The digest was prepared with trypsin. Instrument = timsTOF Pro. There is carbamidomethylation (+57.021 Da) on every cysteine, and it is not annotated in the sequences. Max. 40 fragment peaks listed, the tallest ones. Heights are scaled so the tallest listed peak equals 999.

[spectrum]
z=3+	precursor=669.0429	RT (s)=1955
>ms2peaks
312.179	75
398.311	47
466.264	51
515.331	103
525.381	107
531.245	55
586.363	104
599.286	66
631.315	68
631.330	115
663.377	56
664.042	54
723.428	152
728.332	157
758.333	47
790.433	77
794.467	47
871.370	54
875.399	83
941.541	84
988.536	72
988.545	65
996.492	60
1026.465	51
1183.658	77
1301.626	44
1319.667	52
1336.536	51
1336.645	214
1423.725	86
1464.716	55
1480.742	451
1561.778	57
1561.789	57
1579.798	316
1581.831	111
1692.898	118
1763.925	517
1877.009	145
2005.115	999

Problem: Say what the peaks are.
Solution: 515.331 [y4], 586.363 [y5], 723.428 [y6], 794.467 [y7], 466.264 [y8^2], 988.545 [y9], 1423.725 [y13], 1480.742 [y14], 1579.798 [y15], 1692.898 [y16], 1763.925 [y17], 1877.009 [y18], 525.381 [b5], 1561.789 [y15-18], 663.377 [precursor-17^3], 2005.115 [precursor]

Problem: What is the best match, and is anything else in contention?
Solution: KIAIVGYGSQGHAHALNLR
Est. probability: 99%

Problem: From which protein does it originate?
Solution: Ketol-acid reductoisomerase (NADP(+)) (ilvC, B8GXW2), residues 18 to 36.

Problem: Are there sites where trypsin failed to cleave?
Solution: 1, located after K1.

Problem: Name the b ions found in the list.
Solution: b5.